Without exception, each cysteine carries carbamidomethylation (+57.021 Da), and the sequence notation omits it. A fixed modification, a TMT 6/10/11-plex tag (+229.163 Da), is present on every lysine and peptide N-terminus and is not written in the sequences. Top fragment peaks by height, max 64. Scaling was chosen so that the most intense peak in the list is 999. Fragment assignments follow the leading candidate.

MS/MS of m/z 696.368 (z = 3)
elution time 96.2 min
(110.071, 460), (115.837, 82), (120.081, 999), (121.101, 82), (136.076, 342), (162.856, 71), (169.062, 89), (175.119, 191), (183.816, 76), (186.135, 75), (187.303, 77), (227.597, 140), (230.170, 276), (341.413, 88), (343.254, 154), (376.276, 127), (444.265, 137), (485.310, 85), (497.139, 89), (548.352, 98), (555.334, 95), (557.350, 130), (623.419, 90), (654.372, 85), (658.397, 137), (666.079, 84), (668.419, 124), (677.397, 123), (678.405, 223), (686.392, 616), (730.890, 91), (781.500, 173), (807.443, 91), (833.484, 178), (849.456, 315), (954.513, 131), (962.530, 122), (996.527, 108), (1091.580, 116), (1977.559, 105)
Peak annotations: y1 +R 175.119; y4 +FLL 548.352; y5 +E 677.397; y7 +GV 833.484; y8 +E 962.530; y9 +E 1091.580; b2 +VD 444.265; b3 +L 557.350; b4 +E 686.392; b5 +Y 849.456; b6 +F 996.527; a4 658.397; Imm-F 120.081; Imm-Y 136.076; cleaved tag 230.170
Best hit: VDLEYFEEGVEFLLR [confident, 99%]
Chemical formula: C95[13C]4H148N19[15N]O29 | Theoretical neutral mass: 2086.0826 Da | Explained intensity: 57% | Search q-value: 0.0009 | Protein match: Bile acid-CoA:amino acid N-acyltransferase (Baat, Q91X34) | Residues: 206-220 | Organism: Mus musculus | Observed mass: 2086.082 Da

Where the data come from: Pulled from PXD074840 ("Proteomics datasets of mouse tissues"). Organism: Mus musculus. Experimental condition: strain: C57BL/6N; sex: male and female mixed in TMT set. The protease here was trypsin. The spectra come from Orbitrap Exploris 240, and fragmentation was by HCD.